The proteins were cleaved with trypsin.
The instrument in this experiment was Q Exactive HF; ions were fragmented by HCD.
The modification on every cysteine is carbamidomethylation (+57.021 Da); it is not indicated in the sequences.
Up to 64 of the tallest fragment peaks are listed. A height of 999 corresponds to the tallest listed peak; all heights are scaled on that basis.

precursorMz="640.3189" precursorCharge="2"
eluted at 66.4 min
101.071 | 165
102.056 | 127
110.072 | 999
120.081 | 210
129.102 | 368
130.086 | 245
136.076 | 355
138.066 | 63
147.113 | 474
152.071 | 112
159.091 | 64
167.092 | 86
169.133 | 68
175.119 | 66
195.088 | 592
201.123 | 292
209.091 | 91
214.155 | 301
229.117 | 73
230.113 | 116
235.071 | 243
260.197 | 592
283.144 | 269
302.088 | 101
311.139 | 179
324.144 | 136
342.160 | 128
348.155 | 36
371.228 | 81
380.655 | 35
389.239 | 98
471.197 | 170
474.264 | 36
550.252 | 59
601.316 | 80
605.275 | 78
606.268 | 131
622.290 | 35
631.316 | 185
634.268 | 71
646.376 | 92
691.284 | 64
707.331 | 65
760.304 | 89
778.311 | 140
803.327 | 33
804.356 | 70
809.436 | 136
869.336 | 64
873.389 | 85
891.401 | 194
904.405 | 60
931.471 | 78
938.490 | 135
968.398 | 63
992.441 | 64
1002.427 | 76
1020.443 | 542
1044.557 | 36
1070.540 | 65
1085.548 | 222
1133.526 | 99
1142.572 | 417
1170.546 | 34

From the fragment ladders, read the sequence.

The neutral mass calculated from the precursor m/z 640.3189 and charge 2+ is 1278.623 Da.

The y-ion series, read from the C-terminus, with a start of 19.018 (water plus a proton):
y1 147.113: +128.095 = K
y2 260.197: +113.084 = L/I
y3 389.239: +129.042 = E
y ion 646.376: +257.137 = a gap (could be E + K, or R + T, in either order)
y ion 809.436: +163.060 = Y
y ion 938.490: +129.054 = E
y ion 1085.548: +147.058 = F
y ion 1142.572: +57.024 = G
Last y ion to whole peptide (MH+): 137.06 = H

b ladder (N-terminus first), start = proton (1.007):
b2 195.088: +194.081 = a gap (could be G + H, in either order)
b3 342.160: +147.072 = F
b4 471.197: +129.037 = E
b5 634.268: +163.071 = Y
b6 691.284: +57.016 = G
b7 778.311: +87.027 = S
b8 891.401: +113.090 = L/I
b9 1020.443: +129.042 = E
b10 1133.526: +113.083 = L/I
MH+ minus water minus the last b ion: 128.09 = K

We match the spectrum to HGFEYGSLEIK, calculated mass 1278.624 Da. The ladders do not distinguish L from I.

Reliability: almost certain, 99%
Assignments: 102.056 = Imm-E, 110.072 = Imm-H, 120.081 = Imm-F, 129.102 = y1-H2O+, 130.086 = y1-NH3+, 136.076 = Imm-Y, 147.113 = y1+, 167.092 = a2+, 195.088 = b2+, 201.123 = int SL, 260.197 = y2+, 324.144 = b3-H2O+, 342.160 = b3+, 371.228 = y3-H2O+, 380.655 = b7-H2O++, 389.239 = y3+, 471.197 = b4+, 606.268 = a5+, 631.316 = parent-H2O++, 634.268 = b5+, 646.376 = y6+, 691.284 = b6+, 760.304 = b7-H2O+, 778.311 = b7+, 809.436 = y7+, 873.389 = b8-H2O+, 891.401 = b8+, 938.490 = y8+, 992.441 = a9+, 1002.427 = b9-H2O+, 1020.443 = b9+, 1085.548 = y9+, 1133.526 = b10+, 1142.572 = y10+